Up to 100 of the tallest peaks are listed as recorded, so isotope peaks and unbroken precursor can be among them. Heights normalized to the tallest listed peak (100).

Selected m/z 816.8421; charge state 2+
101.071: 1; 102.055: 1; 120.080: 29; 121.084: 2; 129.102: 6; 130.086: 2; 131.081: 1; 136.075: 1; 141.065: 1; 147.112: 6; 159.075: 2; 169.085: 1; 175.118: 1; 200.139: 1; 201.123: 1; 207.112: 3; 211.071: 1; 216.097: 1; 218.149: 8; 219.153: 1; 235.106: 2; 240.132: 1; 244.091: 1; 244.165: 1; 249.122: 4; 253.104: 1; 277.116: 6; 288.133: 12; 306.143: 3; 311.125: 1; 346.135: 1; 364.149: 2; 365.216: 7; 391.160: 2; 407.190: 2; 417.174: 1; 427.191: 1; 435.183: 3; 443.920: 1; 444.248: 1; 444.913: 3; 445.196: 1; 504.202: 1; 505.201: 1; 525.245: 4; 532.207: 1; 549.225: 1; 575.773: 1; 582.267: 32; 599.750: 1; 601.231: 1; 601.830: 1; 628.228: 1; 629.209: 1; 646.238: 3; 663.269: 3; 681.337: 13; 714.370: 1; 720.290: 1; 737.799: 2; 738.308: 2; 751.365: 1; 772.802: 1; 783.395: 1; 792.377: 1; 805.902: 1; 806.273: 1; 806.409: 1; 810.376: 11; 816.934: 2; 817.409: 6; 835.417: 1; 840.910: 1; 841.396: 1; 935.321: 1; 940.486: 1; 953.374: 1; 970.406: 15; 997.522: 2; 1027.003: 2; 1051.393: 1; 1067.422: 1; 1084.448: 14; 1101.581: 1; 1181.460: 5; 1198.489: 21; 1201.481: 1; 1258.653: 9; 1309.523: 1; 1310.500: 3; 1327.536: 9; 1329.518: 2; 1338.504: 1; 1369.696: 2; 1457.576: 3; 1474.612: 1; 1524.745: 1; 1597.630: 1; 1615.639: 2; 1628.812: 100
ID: ASFENNC(+57.02)EVGC(+57.02)FAK
Est. probability: 99%
Alternative assignments: none found
Molecular formula: C68H101N19O24S2
Precursor error: -0.7 ppm
Matched intensity: 62%
Bond coverage: 12 of 13
Source protein: Eukaryotic translation initiation factor 6 (Eif6, O55135)
Protein positions: 5-18
Taxon: Mus musculus
Neutral mass: 1631.670 Da
Fragment ions: imm(E) = 102.055; imm(F) = 120.080; imm(F) M+1 = 121.084; y1-18 = 129.102; y1-17 = 130.086; a2 = 131.081; b2-18 = 141.065; y1 = 147.112; b2 = 159.075; y2-18 = 200.139; y2-17 = 201.123; SF-28 internal = 207.112; EN-28 internal = 216.097; y2 = 218.149; y2 M+1 = 219.153; SF internal = 235.106; EN internal = 244.091; FE-28 internal = 249.122; FE internal = 277.116; b3-18 = 288.133; b3 = 306.143; SFE-18 internal = 346.135; SFE internal = 364.149; y3 = 365.216; FEN internal = 391.160; a4 = 407.190; b4-18 = 417.174; b4 = 435.183; FENN internal = 505.201; y4 = 525.245; b5 = 549.225; y5 = 582.267; y10(2+) = 599.750; b6-17 = 646.238; b6 = 663.269; y6 = 681.337; y12(2+) = 737.799; y13-17(2+) = 772.802; b7-17 = 806.273; y7 = 810.376; b8-17 = 935.321; y8-17 = 953.374; y8 = 970.406; y9-17 = 1067.422; y9 = 1084.448; y10-17 = 1181.460; y10 = 1198.489; y11-18 = 1309.523; y11-17 = 1310.500; y11 = 1327.536; y12-17 = 1457.576; y12 = 1474.612

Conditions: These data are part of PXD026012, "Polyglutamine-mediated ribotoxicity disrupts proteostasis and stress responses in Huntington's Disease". Organisms in this study: Homo sapiens and Mus musculus. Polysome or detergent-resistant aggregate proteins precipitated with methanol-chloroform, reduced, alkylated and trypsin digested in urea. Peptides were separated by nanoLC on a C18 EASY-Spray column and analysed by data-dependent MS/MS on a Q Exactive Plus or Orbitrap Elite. Sample conditions: method: HCD, Orbitrap MS/MS peak list (MaxQuant). The protease here was trypsin. Multiply charged fragments may be listed at their singly charged m/z, since the data were charge-deconvoluted.